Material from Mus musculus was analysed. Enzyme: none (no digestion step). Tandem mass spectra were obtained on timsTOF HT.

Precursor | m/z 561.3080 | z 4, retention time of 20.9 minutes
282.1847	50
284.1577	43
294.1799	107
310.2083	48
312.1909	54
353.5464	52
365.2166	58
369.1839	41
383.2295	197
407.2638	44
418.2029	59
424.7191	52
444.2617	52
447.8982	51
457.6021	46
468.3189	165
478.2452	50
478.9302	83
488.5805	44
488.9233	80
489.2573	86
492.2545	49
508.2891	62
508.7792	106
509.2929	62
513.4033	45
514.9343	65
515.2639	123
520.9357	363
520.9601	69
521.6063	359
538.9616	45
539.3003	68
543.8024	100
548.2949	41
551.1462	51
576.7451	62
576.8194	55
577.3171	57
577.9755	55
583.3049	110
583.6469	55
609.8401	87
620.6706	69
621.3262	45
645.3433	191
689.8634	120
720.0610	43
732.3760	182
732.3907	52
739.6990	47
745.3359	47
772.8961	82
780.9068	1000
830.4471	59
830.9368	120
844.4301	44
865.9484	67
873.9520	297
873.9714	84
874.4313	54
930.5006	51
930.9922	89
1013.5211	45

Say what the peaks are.
418.20 [y3], 444.26 [y7(2+)], 508.29 [y8(2+)], 576.82 [y9(2+)], 645.34 [y10(2+)], 732.38 [y12(2+)], 488.58 [y12(3+)], 780.91 [y13(2+)], 520.94 [y13(3+)], 830.45 [y14(2+)], 873.95 [y15(2+)], 930.50 [y16(2+)], 620.67 [y16(3+)], 282.18 [b3], 383.23 [b4], 365.22 [b4-H2O], 294.18 [PLT-H2O internal], 312.19 [PLT internal], 577.32 [y9(2+)+i]

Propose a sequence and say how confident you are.
1. APLTLSVPSSHHQSLLRDRQ: 99%

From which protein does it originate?
Dyslexia-associated protein KIAA0319-like protein (Kiaa0319l, Q8K135), residues 169 to 188; it is shared, with other genes numbering 1.